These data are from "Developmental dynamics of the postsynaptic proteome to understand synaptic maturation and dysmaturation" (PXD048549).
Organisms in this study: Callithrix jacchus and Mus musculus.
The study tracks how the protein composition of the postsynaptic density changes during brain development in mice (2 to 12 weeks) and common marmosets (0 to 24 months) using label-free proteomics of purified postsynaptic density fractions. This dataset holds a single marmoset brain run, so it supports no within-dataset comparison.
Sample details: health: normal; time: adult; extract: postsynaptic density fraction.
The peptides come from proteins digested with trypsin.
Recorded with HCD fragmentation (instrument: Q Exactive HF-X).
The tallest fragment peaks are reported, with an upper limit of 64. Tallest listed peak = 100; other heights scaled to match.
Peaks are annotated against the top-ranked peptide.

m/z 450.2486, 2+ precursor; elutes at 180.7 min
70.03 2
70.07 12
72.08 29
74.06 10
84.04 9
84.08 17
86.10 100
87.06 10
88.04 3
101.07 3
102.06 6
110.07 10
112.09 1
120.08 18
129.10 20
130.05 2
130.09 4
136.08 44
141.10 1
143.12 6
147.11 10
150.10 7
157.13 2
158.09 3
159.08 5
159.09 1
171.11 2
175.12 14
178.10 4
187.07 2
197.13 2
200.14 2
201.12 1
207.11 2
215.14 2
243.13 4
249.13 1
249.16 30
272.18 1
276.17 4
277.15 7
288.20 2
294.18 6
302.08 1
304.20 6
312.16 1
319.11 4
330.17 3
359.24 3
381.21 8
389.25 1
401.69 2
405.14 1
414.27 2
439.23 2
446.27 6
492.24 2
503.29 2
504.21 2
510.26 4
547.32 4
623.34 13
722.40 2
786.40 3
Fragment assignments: 147.11 [y1]; 294.18 [y2]; 381.21 [y3]; 510.26 [y4]; 623.34 [y5]; 786.40 [y6]; 277.15 [b2]; 129.10 [y1-H2O]; 130.09 [y1-NH3]; 276.17 [y2-H2O]; 492.24 [y4-H2O]; 249.16 [a2]; 215.14 [int(LE-CO)]; 243.13 [int(LE)]; 312.16 [int(LES-H2O)]; 330.17 [int(LES)]; 84.04 [imm(E-H2O)]; 84.08 [imm(K-NH3)]; 86.10 [imm(L/I)]; 102.06 [imm(E)]; 120.08 [imm(F)]; 136.08 [imm(Y)]
Call: LYLESFK 0.99
Molecular formula: C44H66N8O12; Error: +2.9 ppm; Explained intensity: 64%; Bond coverage: 6 of 6; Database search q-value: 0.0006; Taxon: Callithrix jacchus; Order taken from the database: none